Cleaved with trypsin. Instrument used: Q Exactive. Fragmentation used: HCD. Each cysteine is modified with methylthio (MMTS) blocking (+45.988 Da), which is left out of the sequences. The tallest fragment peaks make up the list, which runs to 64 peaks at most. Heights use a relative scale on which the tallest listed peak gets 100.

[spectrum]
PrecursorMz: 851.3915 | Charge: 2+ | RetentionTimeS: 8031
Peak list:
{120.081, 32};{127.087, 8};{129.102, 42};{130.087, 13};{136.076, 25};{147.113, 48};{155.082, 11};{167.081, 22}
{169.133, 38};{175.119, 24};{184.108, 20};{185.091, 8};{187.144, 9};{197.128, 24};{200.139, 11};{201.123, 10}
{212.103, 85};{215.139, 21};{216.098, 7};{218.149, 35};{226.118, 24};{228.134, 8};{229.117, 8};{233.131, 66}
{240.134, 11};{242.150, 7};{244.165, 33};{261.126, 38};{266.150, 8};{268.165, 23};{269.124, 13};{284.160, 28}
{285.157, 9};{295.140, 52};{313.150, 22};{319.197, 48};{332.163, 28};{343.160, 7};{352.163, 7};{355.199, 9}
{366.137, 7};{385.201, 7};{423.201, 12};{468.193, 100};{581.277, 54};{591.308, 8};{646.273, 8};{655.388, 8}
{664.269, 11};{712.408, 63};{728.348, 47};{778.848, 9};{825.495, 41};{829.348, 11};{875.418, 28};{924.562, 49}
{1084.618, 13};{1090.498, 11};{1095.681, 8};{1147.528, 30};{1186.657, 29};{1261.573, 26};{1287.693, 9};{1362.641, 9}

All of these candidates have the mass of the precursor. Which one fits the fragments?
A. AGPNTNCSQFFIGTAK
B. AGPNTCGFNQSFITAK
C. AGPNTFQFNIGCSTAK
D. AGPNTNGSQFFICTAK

Option D: AGPNTNGSQFFICTAK. b and y ions matched: 7 for A, 6 for B, 6 for C and 11 for D.

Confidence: confident
Identified fragments: 147.113 y1, 218.149 y2, 319.197 y3, 468.193 y4, 581.277 y5, 728.348 y6, 875.418 y7, 1090.498 y9, 1147.528 y10, 1261.573 y11, 226.118 b3, 129.102 y1-H2O, 130.087 y1-NH3, 200.139 y2-H2O, 201.123 y2-NH3, 778.848 y14-NH3²⁺, 423.201 b5-H2O, 269.124 int GPN, 295.140 int PNT-H2O, 313.150 int PNT, 120.081 imm. F